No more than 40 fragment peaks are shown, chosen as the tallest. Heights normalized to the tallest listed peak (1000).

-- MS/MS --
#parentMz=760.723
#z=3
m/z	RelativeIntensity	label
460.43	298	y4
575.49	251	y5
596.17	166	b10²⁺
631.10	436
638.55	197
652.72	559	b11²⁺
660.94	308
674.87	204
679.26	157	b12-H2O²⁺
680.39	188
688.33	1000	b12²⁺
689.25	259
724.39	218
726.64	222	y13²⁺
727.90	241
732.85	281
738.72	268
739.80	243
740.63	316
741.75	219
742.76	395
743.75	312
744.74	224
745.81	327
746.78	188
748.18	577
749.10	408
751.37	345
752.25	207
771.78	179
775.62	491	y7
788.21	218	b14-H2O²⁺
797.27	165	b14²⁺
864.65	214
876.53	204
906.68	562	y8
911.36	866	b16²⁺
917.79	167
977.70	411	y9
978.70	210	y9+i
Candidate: VPFLDKEFVDIAMSIDPSEK [90%]
Molecular formula: C104H162N22O33S
Calculated mass: 2279.1395 Da
Explained intensity: 44%
Bonds covered: 8 of 19
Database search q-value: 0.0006
Neutral mass: 2279.147 Da

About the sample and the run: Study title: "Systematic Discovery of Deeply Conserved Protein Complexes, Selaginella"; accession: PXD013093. Sampled organism(s): Selaginella moellendorffii. For digestion, trypsin was used. The mass spectrometer was Orbitrap Fusion Lumos. Expect fragment mass errors of up to 0.5 m/z.